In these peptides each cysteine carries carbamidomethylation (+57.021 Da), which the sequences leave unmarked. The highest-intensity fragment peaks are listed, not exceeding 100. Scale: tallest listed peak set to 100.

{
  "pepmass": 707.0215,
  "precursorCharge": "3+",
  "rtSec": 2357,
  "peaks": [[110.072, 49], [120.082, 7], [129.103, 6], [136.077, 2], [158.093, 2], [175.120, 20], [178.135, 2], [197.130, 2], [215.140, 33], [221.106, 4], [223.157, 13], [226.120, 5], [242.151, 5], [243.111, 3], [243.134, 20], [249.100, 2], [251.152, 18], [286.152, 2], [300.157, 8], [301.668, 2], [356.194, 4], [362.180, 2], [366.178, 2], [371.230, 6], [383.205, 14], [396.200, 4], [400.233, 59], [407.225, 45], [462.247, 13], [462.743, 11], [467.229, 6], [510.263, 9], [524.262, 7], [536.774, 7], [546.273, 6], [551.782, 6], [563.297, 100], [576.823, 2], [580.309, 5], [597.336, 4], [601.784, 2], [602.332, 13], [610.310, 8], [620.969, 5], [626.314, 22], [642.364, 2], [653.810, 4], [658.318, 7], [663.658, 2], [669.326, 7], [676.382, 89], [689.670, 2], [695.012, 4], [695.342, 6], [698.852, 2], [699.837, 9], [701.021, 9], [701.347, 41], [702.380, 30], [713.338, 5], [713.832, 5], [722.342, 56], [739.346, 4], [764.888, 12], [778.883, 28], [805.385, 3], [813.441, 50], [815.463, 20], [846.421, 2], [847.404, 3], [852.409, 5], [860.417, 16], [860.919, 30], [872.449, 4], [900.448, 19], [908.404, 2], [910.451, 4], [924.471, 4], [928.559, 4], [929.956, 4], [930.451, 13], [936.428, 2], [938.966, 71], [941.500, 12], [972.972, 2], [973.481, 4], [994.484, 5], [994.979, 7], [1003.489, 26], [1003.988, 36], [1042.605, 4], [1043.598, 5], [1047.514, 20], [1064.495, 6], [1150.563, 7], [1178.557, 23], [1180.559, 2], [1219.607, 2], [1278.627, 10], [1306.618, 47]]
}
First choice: LEGVSREQ[+0.9840]FMQHLYPQR
Confidence: 0.99
Runners-up: none found
Modified residues: deamidation on Q8; Chemical formula: C93H143N27O28S; Share of listed intensity explained: 83%; Species: Homo sapiens; Order not shown by the fragments: S5-R6, E7-Q8, P15-Q16
Annotated peaks:
mz,ion
175.120,y1
400.233,y3
563.297,y4
676.382,y5
813.441,y6
407.225,y6^2+
941.500,y7
536.774,y8^2+
1219.607,y9
610.310,y9^2+
739.346,y11^2+
860.919,y13^2+
910.451,y14^2+
938.966,y15^2+
626.314,y15^3+
1003.489,y16^2+
669.326,y16^3+
243.134,b2
300.157,b3
642.364,b6
900.448,b8
1047.514,b9
524.262,b9^2+
1178.557,b10
1306.618,b11
653.810,b11^2+
722.342,b12^2+
778.883,b13^2+
860.417,b14^2+
972.972,b16^2+
158.093,y1-NH3
286.152,y2-NH3
383.205,y3-NH3
546.273,y4-NH3
924.471,y7-NH3
462.743,y7-NH3^2+
852.409,y13-NH3^2+
929.956,y15-H2O^2+
930.451,y15-NH3^2+
994.484,y16-H2O^2+
994.979,y16-NH3^2+
713.338,b12-H2O^2+
713.832,b12-NH3^2+
215.140,a2
872.449,a8
1150.563,a10
1278.627,a11
701.021,p-H2O^3+
701.347,p-NH3^3+
223.157,int HL-CO
226.120,int PQ
251.152,int HL
110.072,Imm-H
120.082,Imm-F
136.077,Imm-Y
973.481,b16^2+ isotope
1003.988,y16^2+ isotope

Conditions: The sample material stems from Homo sapiens. Proteins were subjected to digestion with trypsin. Method used for fragmentation: HCD.